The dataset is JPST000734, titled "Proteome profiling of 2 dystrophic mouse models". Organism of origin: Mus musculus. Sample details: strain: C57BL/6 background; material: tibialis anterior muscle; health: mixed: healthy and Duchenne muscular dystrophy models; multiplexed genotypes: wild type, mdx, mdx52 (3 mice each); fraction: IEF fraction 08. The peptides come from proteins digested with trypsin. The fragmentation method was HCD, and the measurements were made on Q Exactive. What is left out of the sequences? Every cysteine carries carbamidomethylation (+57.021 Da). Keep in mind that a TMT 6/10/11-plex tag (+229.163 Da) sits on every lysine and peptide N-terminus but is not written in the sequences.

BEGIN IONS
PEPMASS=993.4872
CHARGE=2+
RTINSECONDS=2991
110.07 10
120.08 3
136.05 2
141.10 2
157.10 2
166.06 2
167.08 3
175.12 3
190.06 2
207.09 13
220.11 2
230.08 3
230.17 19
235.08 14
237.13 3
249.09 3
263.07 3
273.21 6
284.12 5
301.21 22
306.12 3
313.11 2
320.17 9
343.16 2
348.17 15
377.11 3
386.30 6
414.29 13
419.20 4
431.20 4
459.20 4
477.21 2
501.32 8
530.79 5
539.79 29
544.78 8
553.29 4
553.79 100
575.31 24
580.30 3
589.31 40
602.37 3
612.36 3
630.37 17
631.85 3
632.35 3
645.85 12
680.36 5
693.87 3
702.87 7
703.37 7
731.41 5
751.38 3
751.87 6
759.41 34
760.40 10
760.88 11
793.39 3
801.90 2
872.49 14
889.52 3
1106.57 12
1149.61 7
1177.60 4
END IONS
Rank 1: AISEELD[Dehydrated]HALNDM[Oxidation]TSI
Estimated confidence: very likely
Chemical formula: C81[13C]4H137N20[15N]O31S
Calculated mass: 1984.9615 Da
Precursor error: -0.8 ppm
Intensity explained: 74%
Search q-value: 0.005
From protein: Tropomyosin alpha-1 chain (Tpm1, P58771)
Location: 269-284
Protein's organism: Mus musculus
Observed mass: 1984.960 Da
Ion assignments: 301.21 [b1] | 414.29 [b2] | 501.32 [b3] | 630.37 [b4] | 759.41 [b5] | 872.49 [b6] | 1106.57 [b8] | 553.79 [b8 2+] | 1177.60 [b9] | 589.31 [b9 2+] | 645.85 [b10 2+] | 702.87 [b11 2+] | 612.36 [b4-H2O] | 544.78 [b8-H2O 2+] | 580.30 [b9-H2O 2+] | 693.87 [b11-H2O 2+] | 751.38 [b12-H2O 2+] | 751.87 [b12-NH3 2+] | 273.21 [a1] | 386.30 [a2] | 602.37 [a4] | 731.41 [a5] | 1149.61 [a9] | 207.09 [int D[Dehydrated]H-CO] | 230.08 [int ND] | 235.08 [int D[Dehydrated]H] | 249.09 [int M[Oxidation]T] | 263.07 [int DM[Oxidation]] | 306.12 [int D[Dehydrated]HA] | 343.16 [int LND] | 348.17 [int LD[Dehydrated]H] | 377.11 [int NDM[Oxidation]] | 419.20 [int LD[Dehydrated]HA] | 477.21 [int ELD[Dehydrated]H] | 110.07 [imm. H] | 230.17 [tag ion] | 703.37 [b11 2+ iso1]